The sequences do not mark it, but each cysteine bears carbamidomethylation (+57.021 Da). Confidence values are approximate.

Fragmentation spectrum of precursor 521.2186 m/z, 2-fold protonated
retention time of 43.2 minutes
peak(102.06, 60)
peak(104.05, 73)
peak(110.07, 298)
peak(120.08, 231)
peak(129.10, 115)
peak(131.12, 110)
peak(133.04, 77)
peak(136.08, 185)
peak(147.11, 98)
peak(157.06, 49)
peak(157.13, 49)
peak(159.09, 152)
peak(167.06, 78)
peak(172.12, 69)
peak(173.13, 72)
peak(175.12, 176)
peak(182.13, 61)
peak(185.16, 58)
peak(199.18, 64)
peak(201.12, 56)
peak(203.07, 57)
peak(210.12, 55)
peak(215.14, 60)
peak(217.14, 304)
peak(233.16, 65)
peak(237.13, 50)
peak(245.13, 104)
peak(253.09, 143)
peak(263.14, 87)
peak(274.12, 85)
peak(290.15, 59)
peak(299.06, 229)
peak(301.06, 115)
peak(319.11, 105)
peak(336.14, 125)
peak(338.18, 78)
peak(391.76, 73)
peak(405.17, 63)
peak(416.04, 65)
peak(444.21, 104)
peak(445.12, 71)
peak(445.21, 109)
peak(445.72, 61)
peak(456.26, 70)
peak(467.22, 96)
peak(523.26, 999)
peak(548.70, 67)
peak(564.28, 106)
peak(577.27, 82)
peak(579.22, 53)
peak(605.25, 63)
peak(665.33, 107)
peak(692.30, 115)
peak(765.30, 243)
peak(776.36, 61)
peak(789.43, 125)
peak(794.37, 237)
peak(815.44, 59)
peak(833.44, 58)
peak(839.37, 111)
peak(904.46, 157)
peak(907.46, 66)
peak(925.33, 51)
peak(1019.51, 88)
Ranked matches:
#1 SDFDCELR [likely, 75%]
Precursor neutral mass: 1040.423 Da
Peak assignments:
peak(102.06, 60) = imm E
peak(104.05, 73) = ?
peak(110.07, 298) = ?
peak(120.08, 231) = imm F
peak(129.10, 115) = ?
peak(131.12, 110) = ?
peak(133.04, 77) = imm C(cam)
peak(136.08, 185) = ?
peak(147.11, 98) = ?
peak(157.06, 49) = ?
peak(157.13, 49) = ?
peak(159.09, 152) = ?
peak(167.06, 78) = ?
peak(172.12, 69) = ?
peak(173.13, 72) = ?
peak(175.12, 176) = y1+
peak(182.13, 61) = ?
peak(185.16, 58) = ?
peak(199.18, 64) = ?
peak(201.12, 56) = ?
peak(203.07, 57) = b2+
peak(210.12, 55) = ?
peak(215.14, 60) = ?
peak(217.14, 304) = ?
peak(233.16, 65) = ?
peak(237.13, 50) = ?
peak(245.13, 104) = ?
peak(253.09, 143) = ?
peak(263.14, 87) = ?
peak(274.12, 85) = ?
peak(290.15, 59) = ?
peak(299.06, 229) = ?
peak(301.06, 115) = ?
peak(319.11, 105) = ?
peak(336.14, 125) = ?
peak(338.18, 78) = ?
peak(391.76, 73) = ?
peak(405.17, 63) = ?
peak(416.04, 65) = ?
peak(444.21, 104) = ?
peak(445.12, 71) = ?
peak(445.21, 109) = ?
peak(445.72, 61) = ?
peak(456.26, 70) = ?
peak(467.22, 96) = ?
peak(523.26, 999) = ?
peak(548.70, 67) = ?
peak(564.28, 106) = ?
peak(577.27, 82) = y4+
peak(579.22, 53) = ?
peak(605.25, 63) = ?
peak(665.33, 107) = ?
peak(692.30, 115) = y5+
peak(765.30, 243) = ?
peak(776.36, 61) = ?
peak(789.43, 125) = ?
peak(794.37, 237) = ?
peak(815.44, 59) = ?
peak(833.44, 58) = ?
peak(839.37, 111) = y6+
peak(904.46, 157) = ?
peak(907.46, 66) = ?
peak(925.33, 51) = ?
peak(1019.51, 88) = ?

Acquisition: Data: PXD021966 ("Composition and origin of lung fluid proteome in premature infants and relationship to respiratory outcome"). Organism(s): Homo sapiens. Global proteomics of tracheal aspirate and plasma from intubated extremely premature infants with lung injury, to find the composition and origin of lung fluid proteins and candidate biomarkers of later respiratory outcome. This deposit contains tracheal aspirate and plasma runs from different infants. Sample details: material: tracheal aspirate; clinical group: intubated premature infant with lung injury. Protein cleavage by trypsin. Tandem mass spectra were obtained on Q Exactive by means of HCD fragmentation.